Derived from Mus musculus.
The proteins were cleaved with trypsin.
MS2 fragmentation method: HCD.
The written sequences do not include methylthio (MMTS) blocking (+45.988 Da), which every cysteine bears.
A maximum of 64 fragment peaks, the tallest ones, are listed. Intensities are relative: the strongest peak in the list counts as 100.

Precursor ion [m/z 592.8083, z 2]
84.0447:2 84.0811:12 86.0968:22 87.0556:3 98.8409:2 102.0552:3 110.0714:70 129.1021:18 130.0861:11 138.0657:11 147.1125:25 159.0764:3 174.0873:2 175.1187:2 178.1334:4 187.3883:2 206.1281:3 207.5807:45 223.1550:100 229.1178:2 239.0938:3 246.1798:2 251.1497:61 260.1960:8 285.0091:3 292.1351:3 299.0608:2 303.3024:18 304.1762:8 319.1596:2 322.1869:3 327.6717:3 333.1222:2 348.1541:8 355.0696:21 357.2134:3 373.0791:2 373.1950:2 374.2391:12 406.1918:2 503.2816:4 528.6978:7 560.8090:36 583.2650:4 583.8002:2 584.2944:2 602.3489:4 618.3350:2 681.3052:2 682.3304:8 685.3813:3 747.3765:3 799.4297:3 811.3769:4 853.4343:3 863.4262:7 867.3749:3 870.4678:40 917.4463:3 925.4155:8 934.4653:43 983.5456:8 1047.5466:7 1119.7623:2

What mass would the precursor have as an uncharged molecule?
Multiplying (m/z − 1.00728) by 2 gives a neutral mass of 1183.602 Da.

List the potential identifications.
HIANM[Oxidation]VENLK
Probability correct: 99%

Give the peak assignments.
y1 (147.1125), y2 (260.1960), y3 (374.2391), y4 (503.2816), y5 (602.3489), y7 (863.4262), y8 (934.4653), y9 (1047.5466), b2 (251.1497), b3 (322.1869), b5 (583.2650), b5++ (292.1351), b6 (682.3304), b7 (811.3769), b7++ (406.1918), b8 (925.4155), y1-H2O (129.1021), y1-NH3 (130.0861), y3-NH3 (357.2134), y7-CH4SO (799.4297), y8-CH4SO (870.4678), y8-NH3 (917.4463), y9-CH4SO (983.5456), b3-H2O (304.1762), b6-CH4SO (618.3350), b7-CH4SO (747.3765), a2 (223.1550), p-CH4SO++ (560.8090), p-H2O++ (583.8002), p-NH3++ (584.2944), int. VE (229.1178), int. ANM[Oxidation] (333.1222), imm E-H2O (84.0447), imm K-NH3 (84.0811), imm L/I (86.0968), imm N (87.0556), imm E (102.0552), imm H (110.0714)